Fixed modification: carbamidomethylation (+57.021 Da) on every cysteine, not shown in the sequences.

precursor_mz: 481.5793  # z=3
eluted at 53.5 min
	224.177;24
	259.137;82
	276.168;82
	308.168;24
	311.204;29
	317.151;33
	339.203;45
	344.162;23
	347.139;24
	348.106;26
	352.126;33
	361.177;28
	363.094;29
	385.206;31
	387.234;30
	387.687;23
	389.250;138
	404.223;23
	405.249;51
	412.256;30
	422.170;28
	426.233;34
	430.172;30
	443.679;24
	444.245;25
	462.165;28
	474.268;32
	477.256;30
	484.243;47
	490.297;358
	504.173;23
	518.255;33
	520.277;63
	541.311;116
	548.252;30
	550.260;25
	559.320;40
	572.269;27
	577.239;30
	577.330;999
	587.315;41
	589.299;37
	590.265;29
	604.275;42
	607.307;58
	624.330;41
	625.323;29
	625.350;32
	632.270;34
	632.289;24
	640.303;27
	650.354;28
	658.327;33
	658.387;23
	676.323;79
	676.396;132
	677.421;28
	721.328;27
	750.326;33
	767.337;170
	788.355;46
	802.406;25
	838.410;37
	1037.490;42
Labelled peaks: y2-NH3 259.137, y2 276.168, int. SCV 347.139, int. DSC 363.094, b3-H2O 387.234, y3 389.250, b3 405.249, int. KLDS 444.245, int. DSCV 462.165, y4 490.297, b4 520.277, y5-H2O 559.320, y5 577.330, b5-H2O 589.299, b5 607.307, y6-H2O 658.387, y6 676.396, b6 767.337
Putative peptide: YKLDSCVSTLTR (firm, 99%)
Mods: only the fixed ones | Precursor mass error: -5.2 ppm | Matched intensity: 60% | Backbone bonds with an ion: 8 of 11 | Taxon: Schizosaccharomyces pombe | Neutral mass: 1441.716 Da | Residues the ladder does not order: Y1-L3, T11-R12

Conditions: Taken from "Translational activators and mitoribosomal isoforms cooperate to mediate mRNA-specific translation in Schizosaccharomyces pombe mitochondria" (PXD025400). Sample from Schizosaccharomyces pombe 927. Recorded for this sample: material: mitochondria; extract: anti-cMyc immunoprecipitate. The protease here was trypsin. Spectra were acquired on timsTOF Pro.